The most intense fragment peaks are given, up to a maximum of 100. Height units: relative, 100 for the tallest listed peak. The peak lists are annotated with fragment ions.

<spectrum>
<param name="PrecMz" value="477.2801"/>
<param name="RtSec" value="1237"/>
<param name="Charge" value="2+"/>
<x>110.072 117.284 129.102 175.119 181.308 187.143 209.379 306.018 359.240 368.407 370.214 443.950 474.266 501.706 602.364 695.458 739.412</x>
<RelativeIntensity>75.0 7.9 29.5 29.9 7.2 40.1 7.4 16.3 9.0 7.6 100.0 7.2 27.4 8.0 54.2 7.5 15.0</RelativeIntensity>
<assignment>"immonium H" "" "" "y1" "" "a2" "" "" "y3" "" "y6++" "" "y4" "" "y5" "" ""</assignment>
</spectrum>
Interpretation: TLHKDIAR (almost certain)
Calculated monoisotopic mass: 952.5454 Da
Mass error: +0.2 ppm
Bond coverage: 5 of 7
Source protein: Transmembrane 9 superfamily member 2 (TM9SF2, Q99805)
Residues: 325-332
Measured neutral mass: 952.546 Da
Order not fixed by the main ion series: T1-L2, I6-A7

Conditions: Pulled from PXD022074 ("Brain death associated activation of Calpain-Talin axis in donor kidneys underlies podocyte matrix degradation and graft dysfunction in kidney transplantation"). The sample analysed here came from Homo sapiens. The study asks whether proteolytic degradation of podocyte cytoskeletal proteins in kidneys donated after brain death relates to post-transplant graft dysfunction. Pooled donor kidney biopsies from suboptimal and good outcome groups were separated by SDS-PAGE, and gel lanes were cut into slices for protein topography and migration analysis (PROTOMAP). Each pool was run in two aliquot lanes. Conditions of this sample: run type: fraction series; material: kidney cortex biopsy, pooled; fraction: gel slice 05. Proteolysis was carried out with trypsin. Spectrometer: Q Exactive HF.